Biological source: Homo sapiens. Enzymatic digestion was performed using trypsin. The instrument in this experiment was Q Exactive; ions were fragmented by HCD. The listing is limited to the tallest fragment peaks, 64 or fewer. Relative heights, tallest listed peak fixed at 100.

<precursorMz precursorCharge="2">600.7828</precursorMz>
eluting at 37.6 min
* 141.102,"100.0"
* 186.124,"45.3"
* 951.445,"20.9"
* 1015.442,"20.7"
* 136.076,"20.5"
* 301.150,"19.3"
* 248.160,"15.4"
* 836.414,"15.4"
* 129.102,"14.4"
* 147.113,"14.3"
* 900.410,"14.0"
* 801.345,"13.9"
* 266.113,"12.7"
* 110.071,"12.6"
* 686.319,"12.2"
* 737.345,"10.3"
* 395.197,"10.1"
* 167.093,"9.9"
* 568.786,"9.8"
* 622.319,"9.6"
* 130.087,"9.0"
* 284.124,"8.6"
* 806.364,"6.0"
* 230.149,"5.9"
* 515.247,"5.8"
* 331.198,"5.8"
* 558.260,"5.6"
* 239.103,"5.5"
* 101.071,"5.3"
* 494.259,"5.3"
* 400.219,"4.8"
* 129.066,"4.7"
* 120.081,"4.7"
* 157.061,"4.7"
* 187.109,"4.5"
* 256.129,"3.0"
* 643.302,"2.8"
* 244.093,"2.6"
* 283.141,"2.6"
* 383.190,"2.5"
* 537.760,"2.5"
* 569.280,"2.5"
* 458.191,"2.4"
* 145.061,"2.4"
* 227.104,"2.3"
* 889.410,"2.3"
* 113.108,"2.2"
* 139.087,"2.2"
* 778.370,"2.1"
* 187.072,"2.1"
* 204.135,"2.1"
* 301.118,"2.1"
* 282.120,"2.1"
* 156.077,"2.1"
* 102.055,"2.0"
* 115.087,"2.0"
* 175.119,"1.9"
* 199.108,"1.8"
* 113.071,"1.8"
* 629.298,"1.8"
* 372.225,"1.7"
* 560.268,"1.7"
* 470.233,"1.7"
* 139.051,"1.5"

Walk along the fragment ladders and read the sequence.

Taking the precursor at m/z 600.7828 with its charge of 2+, we get a neutral mass of 1199.551 Da.

y ladder, read from the C-terminal end, beginning with water plus a proton (19.018):
y1 147.113: +128.095 = K
y2 248.160: +101.047 = T
y3 395.197: +147.037 = M(+15.99)
y4 558.260: +163.063 = Y
y5 629.298: +71.038 = A
y6 686.319: +57.021 = G
y7 801.345: +115.026 = D
y8 900.410: +99.065 = V
y9 1015.442: +115.032 = D
Mass difference, last y ion to MH+: 185.12 = K with the terminal +57.02

b ladder, read from the N-terminal end, beginning with a proton (1.007):
b1 186.124: +185.117 = K with the terminal +57.02
b2 301.150: +115.026 = D
b3 400.219: +99.069 = V
b4 515.247: +115.028 = D
b(n) 643.302: +128.055 = a gap that fits Q, or A + G (order open)
b(n) 806.364: +163.062 = Y
Step from the last b ion to MH+ less water: 376.18 = unidentified residues

Matched to (cam)-KDVDGAYM(ox)TK, 1199.549 Da calc.

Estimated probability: 0.90
Marked peaks: b_1 = 186.124, y_9-CH4SO = 951.445, y_9 = 1015.442, imm Y = 136.076, b_2 = 301.150, y_2 = 248.160, y_8-CH4SO = 836.414, y_1-H2O = 129.102, y_1 = 147.113, y_8 = 900.410, y_7 = 801.345, y_6 = 686.319, y_7-CH4SO = 737.345, y_3 = 395.197, p-CH4SO++ = 568.786, y_6-CH4SO = 622.319, y_1-NH3 = 130.087, b_2-NH3 = 284.124, b_7 = 806.364, y_2-H2O = 230.149, b_4 = 515.247, y_3-CH4SO = 331.198, y_4 = 558.260, int GA-CO = 101.071, y_4-CH4SO = 494.259, b_3 = 400.219, int GA = 129.066, b_6 = 643.302, int DGA = 244.093, b_2-H2O = 283.141, b_3-NH3 = 383.190, b_8-CH4SO = 889.410, a_7 = 778.370, y_5 = 629.298, a_3 = 372.225